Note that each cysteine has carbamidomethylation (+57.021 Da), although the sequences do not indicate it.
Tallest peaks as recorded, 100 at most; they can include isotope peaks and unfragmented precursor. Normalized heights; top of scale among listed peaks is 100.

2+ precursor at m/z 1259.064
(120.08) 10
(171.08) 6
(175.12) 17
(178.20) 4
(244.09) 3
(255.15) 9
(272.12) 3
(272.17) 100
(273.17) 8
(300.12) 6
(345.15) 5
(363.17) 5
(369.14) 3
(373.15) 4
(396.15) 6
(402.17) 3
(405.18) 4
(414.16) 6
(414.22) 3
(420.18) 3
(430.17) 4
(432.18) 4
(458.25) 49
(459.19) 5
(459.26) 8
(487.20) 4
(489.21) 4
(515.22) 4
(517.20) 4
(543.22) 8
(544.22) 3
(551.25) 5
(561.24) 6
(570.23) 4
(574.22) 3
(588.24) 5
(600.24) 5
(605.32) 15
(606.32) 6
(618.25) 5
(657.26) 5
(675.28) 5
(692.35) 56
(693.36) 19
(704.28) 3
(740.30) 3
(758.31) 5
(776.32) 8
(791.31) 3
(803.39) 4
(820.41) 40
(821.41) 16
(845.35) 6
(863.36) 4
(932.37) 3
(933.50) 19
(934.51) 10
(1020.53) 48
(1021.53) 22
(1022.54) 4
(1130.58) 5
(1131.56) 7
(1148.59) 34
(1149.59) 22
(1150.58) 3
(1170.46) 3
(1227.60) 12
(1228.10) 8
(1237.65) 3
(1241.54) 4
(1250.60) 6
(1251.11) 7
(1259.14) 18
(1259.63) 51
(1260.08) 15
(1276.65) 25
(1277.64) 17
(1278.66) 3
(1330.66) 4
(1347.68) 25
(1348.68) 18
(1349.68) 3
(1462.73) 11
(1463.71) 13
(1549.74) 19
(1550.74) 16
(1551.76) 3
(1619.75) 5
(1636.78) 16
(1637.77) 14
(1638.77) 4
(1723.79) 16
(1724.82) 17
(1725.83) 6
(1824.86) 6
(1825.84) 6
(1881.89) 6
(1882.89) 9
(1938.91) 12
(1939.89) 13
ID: STEGGFGGTSSSDAQQSLQSFWPR
ID confidence: secure
Mods: none; Chemical formula: C107H157N31O40; Theoretical neutral mass: 2516.1204 Da; Intensity explained: 71%
Assigned peaks:
  272.17 y2
  692.35 y5
  458.25 y3
  1020.53 y8
  820.41 y6
  1148.59 y9
  1347.68 y11
  1276.65 y10
  1149.59 y9 isotope
  1021.53 y8 isotope
  693.36 y5 isotope
  933.50 y7
  1549.74 y13
  1348.68 y11 isotope
  175.12 y1
  1723.79 y15
  1636.78 y14
  821.41 y6 isotope
  1550.74 y13 isotope
  605.32 y4
  1637.77 y14 isotope
  1938.91 y18
  1462.73 y12
  934.51 y7 isotope
  120.08 imm. F
  1882.89 y17 isotope
  255.15 y2-NH3
  273.17 y2 isotope
  459.26 y3 isotope
  776.32 b9-H2O
  1131.56 y9-NH3
  171.08 b2-H2O
  414.16 b5-H2O
  300.12 b3-H2O
  1881.89 y17
  1824.86 y16
  606.32 y4 isotope
  561.24 b6-H2O
  345.15 internal QSF-H2O
  675.28 b8-H2O
  1619.75 y14-NH3
  618.25 b7-H2O
  363.17 internal QSF
  1130.58 y9-H2O
  863.36 b10-H2O
  803.39 y6-NH3
  432.18 b5
  1330.66 y11-NH3
  1638.77 y14 2nd isotope
  1170.46 b13
  1349.68 y11 2nd isotope
  244.09 internal EGG

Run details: Recorded for this sample: run type: standard. Fragmentation type: HCD. Origin: chemical peptide synthesis.